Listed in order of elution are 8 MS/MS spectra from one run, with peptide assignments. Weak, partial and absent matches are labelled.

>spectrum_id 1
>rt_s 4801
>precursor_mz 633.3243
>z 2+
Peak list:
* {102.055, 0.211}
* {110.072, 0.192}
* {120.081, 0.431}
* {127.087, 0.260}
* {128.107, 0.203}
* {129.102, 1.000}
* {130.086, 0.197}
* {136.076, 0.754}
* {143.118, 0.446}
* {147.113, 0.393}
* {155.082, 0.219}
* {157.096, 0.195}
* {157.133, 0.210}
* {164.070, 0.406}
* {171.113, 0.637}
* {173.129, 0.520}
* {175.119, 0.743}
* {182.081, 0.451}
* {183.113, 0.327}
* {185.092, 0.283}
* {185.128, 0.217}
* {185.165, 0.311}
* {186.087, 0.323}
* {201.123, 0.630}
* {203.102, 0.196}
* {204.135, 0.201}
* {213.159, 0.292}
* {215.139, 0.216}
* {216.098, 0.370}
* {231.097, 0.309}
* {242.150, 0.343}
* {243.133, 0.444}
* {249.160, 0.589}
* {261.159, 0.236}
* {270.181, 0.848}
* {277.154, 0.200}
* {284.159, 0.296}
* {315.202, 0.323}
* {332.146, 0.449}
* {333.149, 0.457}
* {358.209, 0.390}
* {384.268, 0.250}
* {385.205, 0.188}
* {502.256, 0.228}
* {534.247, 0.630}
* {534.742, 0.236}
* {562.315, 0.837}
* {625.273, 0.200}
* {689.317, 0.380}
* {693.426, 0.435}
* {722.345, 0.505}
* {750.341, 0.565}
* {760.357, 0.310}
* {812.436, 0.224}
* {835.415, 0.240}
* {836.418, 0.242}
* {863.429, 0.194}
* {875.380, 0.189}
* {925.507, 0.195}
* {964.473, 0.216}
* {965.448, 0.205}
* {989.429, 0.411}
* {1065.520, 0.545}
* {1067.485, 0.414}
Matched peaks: 129.102 is y1-H2O+; 130.086 is y1-NH3+; 136.076 is Y immonium; 147.113 is y1+; 173.129 is a2+; 183.113 is b2-H2O+; 201.123 is b2+; 261.159 is y2+; 284.159 is b3-H2O+; 358.209 is y3+; 385.205 is b4-H2O+; 750.341 is y7+; 863.429 is y8+; 964.473 is y9+; 1065.520 is y10+
Best candidate: VTTTIGYGS(fo)PNK
Confidence: 0.65

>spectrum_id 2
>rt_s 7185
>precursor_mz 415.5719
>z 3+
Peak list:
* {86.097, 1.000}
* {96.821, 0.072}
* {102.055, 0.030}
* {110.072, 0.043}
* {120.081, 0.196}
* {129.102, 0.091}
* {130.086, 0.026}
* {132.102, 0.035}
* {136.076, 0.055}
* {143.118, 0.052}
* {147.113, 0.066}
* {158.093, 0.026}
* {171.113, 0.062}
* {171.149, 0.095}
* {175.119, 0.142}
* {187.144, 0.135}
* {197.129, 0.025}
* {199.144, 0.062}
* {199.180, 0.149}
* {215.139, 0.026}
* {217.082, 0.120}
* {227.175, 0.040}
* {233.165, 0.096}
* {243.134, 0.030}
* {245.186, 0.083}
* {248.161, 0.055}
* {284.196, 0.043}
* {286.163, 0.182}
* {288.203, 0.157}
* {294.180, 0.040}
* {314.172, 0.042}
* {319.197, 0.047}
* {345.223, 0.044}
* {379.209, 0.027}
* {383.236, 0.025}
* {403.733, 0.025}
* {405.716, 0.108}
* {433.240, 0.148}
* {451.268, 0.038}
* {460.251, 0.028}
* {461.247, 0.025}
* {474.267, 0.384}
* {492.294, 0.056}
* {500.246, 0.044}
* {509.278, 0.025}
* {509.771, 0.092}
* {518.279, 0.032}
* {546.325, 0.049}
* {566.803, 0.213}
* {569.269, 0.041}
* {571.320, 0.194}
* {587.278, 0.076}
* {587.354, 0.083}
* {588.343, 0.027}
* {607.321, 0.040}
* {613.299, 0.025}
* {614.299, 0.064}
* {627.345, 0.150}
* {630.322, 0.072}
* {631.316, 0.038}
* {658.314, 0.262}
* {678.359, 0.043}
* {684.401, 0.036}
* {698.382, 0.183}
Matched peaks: 86.097 is L/I immonium; 120.081 is F immonium; 158.093 is y1-NH3+; 175.119 is y1+; 199.180 is a2+; 227.175 is b2+; 379.209 is y3+; 403.733 is y7++; 461.247 is y8++; 492.294 is y4+; 509.771 is y9++; 607.321 is y5+; 678.359 is y6+
Best candidate: LIPDKAN(deam)LGFR
Confidence: 0.98
Explained intensity: 31%; Backbone bonds with an ion: 8 of 10

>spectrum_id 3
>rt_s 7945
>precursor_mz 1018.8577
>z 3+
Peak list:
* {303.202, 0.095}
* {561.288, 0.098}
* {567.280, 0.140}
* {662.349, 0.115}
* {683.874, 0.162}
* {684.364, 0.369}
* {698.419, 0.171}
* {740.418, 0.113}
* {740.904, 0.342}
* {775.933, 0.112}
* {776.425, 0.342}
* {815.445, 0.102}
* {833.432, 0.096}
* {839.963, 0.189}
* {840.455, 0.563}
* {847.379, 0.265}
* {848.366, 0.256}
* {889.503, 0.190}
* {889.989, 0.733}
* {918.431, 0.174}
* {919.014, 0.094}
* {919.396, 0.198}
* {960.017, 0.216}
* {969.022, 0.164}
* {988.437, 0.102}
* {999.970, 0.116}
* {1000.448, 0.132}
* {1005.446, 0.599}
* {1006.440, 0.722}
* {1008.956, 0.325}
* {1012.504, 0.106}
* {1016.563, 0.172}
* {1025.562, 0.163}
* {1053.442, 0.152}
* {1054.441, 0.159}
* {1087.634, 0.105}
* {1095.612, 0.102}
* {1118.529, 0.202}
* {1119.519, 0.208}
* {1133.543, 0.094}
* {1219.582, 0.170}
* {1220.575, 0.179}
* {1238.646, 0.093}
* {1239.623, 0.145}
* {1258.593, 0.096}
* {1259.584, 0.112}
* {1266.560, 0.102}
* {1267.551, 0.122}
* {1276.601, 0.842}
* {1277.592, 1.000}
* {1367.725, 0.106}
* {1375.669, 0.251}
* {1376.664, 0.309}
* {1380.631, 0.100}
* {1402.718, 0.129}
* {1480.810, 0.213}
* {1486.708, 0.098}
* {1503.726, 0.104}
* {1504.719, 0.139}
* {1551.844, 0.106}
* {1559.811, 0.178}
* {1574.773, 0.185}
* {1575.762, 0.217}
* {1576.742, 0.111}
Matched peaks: 303.202 is y3+; 561.288 is y5+; 684.364 is b13++; 698.419 is b6+; 740.904 is b14++; 776.425 is b15++; 840.455 is b16++; 847.379 is y8+; 889.989 is b17++; 960.017 is b19-H2O++; 969.022 is b19++; 1005.446 is y10+; 1016.563 is b20-H2O++; 1025.562 is b20++; 1118.529 is y11+; 1219.582 is y12+; 1220.575 is y12+ isotope; 1238.646 is b25-H2O++; 1258.593 is y13-H2O+; 1259.584 is y13-NH3+; 1276.601 is y13+; 1367.725 is b13+; 1375.669 is y14+; 1376.664 is y14+ isotope; 1480.810 is b14+; 1486.708 is y15-NH3+; 1503.726 is y15+; 1504.719 is y15+ isotope; 1551.844 is b15+; 1574.773 is y16+
Best candidate: IKEQAKPIADSN(deam)AIAQVGTISAGNDEEVGK
Confidence: 0.40
Could also be: IKEQ(deam)AKPIADSNAIAQVGTISAGNDEEVGK 0.10

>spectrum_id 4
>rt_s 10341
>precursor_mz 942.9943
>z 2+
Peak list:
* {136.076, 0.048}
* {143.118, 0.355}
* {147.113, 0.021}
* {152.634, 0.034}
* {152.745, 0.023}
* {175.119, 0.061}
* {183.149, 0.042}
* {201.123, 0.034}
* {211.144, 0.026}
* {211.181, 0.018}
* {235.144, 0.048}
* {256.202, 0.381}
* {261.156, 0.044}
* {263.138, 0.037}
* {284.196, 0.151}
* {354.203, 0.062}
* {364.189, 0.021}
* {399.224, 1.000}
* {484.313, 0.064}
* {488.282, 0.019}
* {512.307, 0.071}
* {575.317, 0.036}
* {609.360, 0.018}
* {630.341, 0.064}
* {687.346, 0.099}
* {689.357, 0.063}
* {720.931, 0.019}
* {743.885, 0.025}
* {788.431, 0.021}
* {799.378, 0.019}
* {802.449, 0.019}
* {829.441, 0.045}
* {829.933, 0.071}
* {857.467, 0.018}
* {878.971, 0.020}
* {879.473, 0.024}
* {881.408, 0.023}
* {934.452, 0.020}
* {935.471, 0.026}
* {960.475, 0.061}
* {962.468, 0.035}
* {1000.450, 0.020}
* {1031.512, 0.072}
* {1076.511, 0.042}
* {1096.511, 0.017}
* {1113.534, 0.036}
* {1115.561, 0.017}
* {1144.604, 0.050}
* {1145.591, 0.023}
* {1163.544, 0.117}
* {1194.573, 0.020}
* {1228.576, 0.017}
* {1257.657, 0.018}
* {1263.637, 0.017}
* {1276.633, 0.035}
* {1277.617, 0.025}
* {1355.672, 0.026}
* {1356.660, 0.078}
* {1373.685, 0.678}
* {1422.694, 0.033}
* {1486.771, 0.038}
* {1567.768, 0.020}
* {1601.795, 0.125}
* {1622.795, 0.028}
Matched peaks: 143.118 is a1+; 147.113 is y1+; 183.149 is internal-IP-CO; 201.123 is internal-IS; 211.144 is internal-IP; 256.202 is a2+; 261.156 is y2+; 284.196 is b2+; 399.224 is b3+; 484.313 is a4+; 488.282 is y4+; 512.307 is b4+; 575.317 is y5+; 609.360 is b5+; 687.346 is y12++; 689.357 is y6+; 743.885 is y13++; 802.449 is y7+; 962.468 is y8+; 1076.511 is y9+; 1163.544 is y10+; 1276.633 is y11+; 1355.672 is y12-H2O+; 1356.660 is y12-NH3+; 1373.685 is y12+; 1486.771 is y13+; 1601.795 is y14+
Best candidate: (cam)-LIDIPISNC(cam)INSNINK
Confidence: 0.65

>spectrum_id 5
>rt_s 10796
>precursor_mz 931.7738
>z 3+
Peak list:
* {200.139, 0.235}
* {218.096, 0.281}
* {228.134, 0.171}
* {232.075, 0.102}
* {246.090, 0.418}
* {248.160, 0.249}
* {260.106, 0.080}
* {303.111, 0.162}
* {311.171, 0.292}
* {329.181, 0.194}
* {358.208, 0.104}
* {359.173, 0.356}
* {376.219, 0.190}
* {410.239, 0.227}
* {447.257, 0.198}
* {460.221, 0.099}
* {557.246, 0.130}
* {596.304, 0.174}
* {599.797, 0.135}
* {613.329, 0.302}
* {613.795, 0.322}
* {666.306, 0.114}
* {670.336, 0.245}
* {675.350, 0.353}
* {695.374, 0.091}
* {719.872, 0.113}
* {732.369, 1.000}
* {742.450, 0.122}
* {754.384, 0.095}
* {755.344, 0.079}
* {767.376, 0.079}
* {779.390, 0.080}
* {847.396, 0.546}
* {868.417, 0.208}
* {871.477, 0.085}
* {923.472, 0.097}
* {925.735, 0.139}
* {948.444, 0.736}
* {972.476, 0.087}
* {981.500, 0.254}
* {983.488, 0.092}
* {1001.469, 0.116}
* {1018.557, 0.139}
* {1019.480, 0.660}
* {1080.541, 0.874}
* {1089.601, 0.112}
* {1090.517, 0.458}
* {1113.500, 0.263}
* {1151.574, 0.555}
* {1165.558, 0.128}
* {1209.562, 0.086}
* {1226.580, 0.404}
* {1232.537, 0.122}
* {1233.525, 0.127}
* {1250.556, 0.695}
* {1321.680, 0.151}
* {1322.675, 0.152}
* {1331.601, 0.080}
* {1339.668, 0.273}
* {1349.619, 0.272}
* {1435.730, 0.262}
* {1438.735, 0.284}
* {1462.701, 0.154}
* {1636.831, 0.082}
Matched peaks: none
Best candidate: not identified

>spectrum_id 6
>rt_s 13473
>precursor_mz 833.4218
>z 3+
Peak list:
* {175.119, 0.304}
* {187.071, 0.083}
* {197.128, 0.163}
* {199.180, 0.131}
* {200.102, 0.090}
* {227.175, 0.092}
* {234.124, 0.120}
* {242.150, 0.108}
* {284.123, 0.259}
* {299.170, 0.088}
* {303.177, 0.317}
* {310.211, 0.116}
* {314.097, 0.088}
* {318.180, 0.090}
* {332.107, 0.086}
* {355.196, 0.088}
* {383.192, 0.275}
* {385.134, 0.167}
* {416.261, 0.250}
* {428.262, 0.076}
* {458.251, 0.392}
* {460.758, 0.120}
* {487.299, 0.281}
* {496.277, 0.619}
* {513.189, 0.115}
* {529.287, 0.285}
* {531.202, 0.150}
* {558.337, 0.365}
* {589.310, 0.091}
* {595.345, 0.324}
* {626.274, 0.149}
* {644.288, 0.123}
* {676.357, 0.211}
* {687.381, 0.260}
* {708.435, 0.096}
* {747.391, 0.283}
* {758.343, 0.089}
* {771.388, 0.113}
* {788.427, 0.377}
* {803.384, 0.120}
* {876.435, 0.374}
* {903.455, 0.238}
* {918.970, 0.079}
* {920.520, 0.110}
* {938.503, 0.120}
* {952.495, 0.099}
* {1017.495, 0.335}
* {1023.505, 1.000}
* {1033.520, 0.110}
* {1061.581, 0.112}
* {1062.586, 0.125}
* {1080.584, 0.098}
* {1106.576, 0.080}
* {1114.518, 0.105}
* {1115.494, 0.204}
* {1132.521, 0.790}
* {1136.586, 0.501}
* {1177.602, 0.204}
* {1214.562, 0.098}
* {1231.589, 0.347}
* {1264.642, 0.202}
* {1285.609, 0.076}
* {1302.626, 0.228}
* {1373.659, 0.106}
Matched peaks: 175.119 is y1+; 187.071 is b2+; 197.128 is internal-PV; 242.150 is internal-IQ; 284.123 is b3+; 303.177 is y2+; 310.211 is internal-PVL; 355.196 is a4+; 383.192 is b4+; 416.261 is y3+; 487.299 is y4+; 496.277 is b5+; 558.337 is y5+; 595.345 is b6+; 687.381 is y6+; 708.435 is b7+; 788.427 is y7+; 903.455 is y8+; 952.495 is b9+; 1017.495 is y9+; 1106.576 is b11-H2O+; 1114.518 is y10-H2O+; 1115.494 is y10-NH3+; 1132.521 is y10+; 1177.602 is b12-H2O+; 1214.562 is y11-NH3+; 1231.589 is y11+; 1285.609 is y12-NH3+; 1302.626 is y12+; 1373.659 is y13+
Best candidate: DAPVLVLDEATAAVDNDTEAAIQR isolated at M+1
Confidence: 0.99
Explained intensity: 54%; Backbone bonds with an ion: 20 of 23

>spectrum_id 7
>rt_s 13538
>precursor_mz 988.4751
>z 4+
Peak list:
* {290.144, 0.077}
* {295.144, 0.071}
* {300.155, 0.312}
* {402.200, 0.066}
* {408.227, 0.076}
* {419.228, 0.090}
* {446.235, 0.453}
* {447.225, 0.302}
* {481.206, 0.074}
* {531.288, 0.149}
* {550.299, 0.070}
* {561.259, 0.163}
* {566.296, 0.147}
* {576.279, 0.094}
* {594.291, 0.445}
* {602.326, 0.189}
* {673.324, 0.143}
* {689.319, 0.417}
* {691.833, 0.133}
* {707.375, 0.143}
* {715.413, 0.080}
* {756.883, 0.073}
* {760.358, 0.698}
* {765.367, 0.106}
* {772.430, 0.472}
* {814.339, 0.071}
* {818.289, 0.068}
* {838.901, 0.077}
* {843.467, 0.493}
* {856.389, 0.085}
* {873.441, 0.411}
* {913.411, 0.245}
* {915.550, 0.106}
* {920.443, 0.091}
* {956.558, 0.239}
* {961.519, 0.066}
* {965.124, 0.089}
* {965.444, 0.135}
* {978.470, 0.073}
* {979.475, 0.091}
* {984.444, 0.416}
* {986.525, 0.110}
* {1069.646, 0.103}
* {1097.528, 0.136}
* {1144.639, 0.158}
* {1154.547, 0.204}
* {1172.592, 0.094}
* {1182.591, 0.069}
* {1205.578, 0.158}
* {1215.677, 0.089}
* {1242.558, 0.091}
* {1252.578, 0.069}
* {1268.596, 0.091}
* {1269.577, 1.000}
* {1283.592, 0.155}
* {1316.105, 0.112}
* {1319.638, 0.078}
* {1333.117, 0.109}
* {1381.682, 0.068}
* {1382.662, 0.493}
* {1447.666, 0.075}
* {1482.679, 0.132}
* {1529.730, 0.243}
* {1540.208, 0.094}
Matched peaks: 300.155 is internal-LDA; 446.235 is y4+; 561.259 is y5+; 689.319 is y6+; 760.358 is y7+; 873.441 is y8+; 979.475 is y27+++; 986.525 is y9+; 1172.592 is y11+; 1333.117 is b24++; 1482.679 is b27++
Best candidate: YVFTSESVTEGHPDKIC(cam)DQVSDAVLDALLAQDPSSR isolated at M+1
Confidence: 0.90
Explained intensity: 25%; Backbone bonds with an ion: 9 of 35

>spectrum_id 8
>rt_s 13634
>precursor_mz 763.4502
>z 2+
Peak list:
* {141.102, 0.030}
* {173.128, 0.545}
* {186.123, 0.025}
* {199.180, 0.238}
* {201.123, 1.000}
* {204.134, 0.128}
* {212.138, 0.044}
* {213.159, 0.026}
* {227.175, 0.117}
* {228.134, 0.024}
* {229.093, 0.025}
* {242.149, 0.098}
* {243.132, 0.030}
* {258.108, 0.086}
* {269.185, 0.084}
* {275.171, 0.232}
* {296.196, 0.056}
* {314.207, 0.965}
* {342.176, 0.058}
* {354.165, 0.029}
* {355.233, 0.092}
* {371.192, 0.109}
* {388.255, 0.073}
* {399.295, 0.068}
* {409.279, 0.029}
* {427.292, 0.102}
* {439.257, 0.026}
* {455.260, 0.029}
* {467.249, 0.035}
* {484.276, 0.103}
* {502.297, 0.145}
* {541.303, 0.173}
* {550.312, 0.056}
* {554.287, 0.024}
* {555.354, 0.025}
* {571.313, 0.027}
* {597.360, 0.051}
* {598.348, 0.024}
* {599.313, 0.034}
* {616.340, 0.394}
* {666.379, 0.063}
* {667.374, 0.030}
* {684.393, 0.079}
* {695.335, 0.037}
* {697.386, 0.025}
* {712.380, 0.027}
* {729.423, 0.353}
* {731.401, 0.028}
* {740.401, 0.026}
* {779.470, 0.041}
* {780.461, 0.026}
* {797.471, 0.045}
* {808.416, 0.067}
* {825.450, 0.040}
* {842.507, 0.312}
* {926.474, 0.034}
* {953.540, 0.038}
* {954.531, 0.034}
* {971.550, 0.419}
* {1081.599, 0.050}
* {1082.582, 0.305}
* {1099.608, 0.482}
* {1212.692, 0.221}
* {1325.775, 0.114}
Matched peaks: none
Best candidate: not identified

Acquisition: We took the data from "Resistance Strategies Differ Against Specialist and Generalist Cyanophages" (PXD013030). Sample conditions: organism: Synechococcus; treatment: uninfected. The enzyme used for digestion was trypsin. How were the spectra acquired? On Q Exactive, using HCD.